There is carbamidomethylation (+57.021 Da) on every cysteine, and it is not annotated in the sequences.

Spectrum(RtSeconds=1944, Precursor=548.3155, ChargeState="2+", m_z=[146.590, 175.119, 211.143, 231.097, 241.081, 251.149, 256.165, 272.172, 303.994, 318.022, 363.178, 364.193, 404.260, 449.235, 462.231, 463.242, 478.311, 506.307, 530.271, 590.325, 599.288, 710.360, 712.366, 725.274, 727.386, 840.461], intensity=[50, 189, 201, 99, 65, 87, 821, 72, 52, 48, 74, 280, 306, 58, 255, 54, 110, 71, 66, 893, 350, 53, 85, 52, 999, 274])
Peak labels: 404.260 = y3 +TRK; 590.325 = y5 +GE; 727.386 = y6 +H; 364.193 = y6^2+; 840.461 = y7 +L; 256.165 = b3 +AAL; 506.307 = b5 +LH; 710.360 = y6-NH3; 478.311 = a5; 231.097 = int. ET; 251.149 = int. LH
Likeliest peptide: AALLHGETRK 0.90
Modified residues: none
Elemental formula: C47H82N16O14
Theoretical neutral mass: 1094.6196 Da
Error: -2.9 ppm
Explained intensity: 70%
Backbone bonds with an ion: 4 of 9
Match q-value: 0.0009
From protein: Ribonuclease P protein subunit p30 (RPP30, P78346)
Location: 227-236
Organism: Homo sapiens
Order not fixed by the main ion series: A1-L3, G6-E7, T8-K10

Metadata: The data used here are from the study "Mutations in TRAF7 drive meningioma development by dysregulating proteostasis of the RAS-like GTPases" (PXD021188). The sample is from Homo sapiens. The study asks how loss of the E3 ubiquitin ligase TRAF7, mutated in meningioma, rewires the proteome of primary meningeal cells. These shotgun proteome runs likely compare TRAF7 knockdown (shTRAF7) with GFP control knockdown (shGFP), in triplicate. Experimental condition: material: primary meningeal cells; extract: tryptic digest, total proteome. Digestion enzyme: trypsin. Instrument | Q Exactive HF.